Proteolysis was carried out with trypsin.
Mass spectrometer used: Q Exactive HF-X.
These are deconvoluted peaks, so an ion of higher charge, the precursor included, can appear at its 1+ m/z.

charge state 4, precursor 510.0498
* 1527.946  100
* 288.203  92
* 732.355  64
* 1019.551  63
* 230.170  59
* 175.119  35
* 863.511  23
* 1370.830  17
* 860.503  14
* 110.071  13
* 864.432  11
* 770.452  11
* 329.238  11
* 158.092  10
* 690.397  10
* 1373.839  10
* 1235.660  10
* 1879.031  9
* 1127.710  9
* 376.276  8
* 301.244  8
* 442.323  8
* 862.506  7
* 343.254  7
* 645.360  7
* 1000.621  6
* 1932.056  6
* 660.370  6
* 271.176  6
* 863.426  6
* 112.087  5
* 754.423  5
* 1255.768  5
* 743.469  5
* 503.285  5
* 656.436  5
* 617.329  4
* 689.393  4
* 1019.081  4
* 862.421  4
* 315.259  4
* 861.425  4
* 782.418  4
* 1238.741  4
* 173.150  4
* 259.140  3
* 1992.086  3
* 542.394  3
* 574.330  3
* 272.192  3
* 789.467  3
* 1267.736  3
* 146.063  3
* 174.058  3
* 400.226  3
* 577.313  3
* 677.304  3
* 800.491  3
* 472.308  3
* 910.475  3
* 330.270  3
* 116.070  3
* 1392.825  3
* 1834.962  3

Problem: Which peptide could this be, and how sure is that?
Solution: [Acetyl]-MNK[TMT6plex]HQK[TMT6plex]PVLTGQR, confident, 99%

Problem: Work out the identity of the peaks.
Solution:
mz,ion
175.12,y1
574.33,y5
770.45,y7
1127.71,y8
1255.77,y9
1392.83,y10
174.06,b1
645.36,b3
782.42,b4
910.48,b5
1267.74,b6
158.09,y1-NH3
1238.74,y9-NH3
146.06,a1
754.42,a4
110.07,H immonium
112.09,R-NH3 immonium
230.17,tag ion

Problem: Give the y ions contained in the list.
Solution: y1, y5, y7, y8, y9 and y10.